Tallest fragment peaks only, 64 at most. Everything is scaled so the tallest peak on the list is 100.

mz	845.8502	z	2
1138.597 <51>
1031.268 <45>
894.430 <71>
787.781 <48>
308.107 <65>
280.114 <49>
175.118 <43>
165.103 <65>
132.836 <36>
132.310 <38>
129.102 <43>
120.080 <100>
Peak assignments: 175.118 y1 +R | 894.430 y7 | 308.107 b2 +FC[Carbamidomethyl] | 280.114 a2 | 120.080 Imm-F
Sequence: FC[Carbamidomethyl]NSC[Carbamidomethyl]QDFSQIER
How sure: 90%
Not ruled out: none close
Molecular formula: C69H103N21O25S2 | Error: -1.0 ppm | Share of listed intensity explained: 50% | Cleavages seen: 3 of 12 | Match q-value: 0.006 | Neutral mass: 1689.686 Da | Order not shown by the fragments: F1-C2, N3-Q6, D7-E12

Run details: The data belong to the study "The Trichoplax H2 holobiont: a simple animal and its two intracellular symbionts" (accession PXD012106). Sample: Trichoplax sp. H2. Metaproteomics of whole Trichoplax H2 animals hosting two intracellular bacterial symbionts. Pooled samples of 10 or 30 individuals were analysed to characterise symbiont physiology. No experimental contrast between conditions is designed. The protease here was trypsin. Fragmentation was carried out by HCD, with Q Exactive as the instrument.